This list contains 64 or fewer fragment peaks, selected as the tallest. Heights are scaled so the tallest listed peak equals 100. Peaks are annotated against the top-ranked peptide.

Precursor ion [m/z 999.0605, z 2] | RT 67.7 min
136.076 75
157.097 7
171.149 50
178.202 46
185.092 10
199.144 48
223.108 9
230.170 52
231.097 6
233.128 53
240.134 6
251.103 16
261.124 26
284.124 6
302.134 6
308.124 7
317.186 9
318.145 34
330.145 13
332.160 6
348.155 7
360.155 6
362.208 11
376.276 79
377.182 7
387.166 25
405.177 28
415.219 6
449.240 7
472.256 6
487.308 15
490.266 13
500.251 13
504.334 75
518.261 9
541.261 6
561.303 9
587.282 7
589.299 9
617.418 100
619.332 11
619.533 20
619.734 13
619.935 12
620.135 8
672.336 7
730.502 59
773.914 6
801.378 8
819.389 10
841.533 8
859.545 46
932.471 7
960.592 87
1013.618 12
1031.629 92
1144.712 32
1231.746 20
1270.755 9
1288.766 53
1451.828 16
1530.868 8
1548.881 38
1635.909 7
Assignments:
376.276,y1 +K(tmt)
504.334,y2 +Q
617.418,y3 +L
730.502,y4 +I
859.545,y5 +E
960.592,y6 +T
1031.629,y7 +A
1144.712,y8 +L
1231.746,y9 +S
1288.766,y10 +G
1451.828,y11 +Y
1548.881,y12 +P
1635.909,y13 +S
199.144,b2 +VV
362.208,b3 +Y
449.240,b4 +S
487.308,y2-NH3
841.533,y5-H2O
1013.618,y7-H2O
1270.755,y10-H2O
1530.868,y12-H2O
171.149,a2
157.097,int. SP-CO
185.092,int. SP
223.108,int. YS-CO
231.097,int. TE
233.128,int. PY-CO
251.103,int. YS
261.124,int. PY
284.124,int. ATE-H2O
302.134,int. ATE
308.124,int. YGS
318.145,int. PYG
330.145,int. YSP-H2O
348.155,int. YSP
405.177,int. SPYG
415.219,int. LATE
518.261,int. PYGSL
589.299,int. PYGSLA
136.076,immonium Y
230.170,tag ion
Matches:
1. VVYSPYGSLATEILQK(tmt) (99%)
PTMs: a TMT 6/10/11-plex tag on K16; Chemical formula: C90[13C]4H150N19[15N]O27; Explained intensity: 83%; Bond coverage: 14 of 15; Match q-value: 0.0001; Measured neutral mass: 1996.106 Da; Order not shown by the fragments: none

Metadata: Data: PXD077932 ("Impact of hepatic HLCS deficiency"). Taxon: Mus musculus. Sample conditions: run type: fraction series; material: liver; genotype: Hlcs floxed; time: 24 h fasted; tmt mix: eGFP-injected control and iCre-injected Hlcs liver knockout; fraction: 6. Proteolytic enzyme: trypsin. Acquisition: HCD on Orbitrap Fusion Lumos.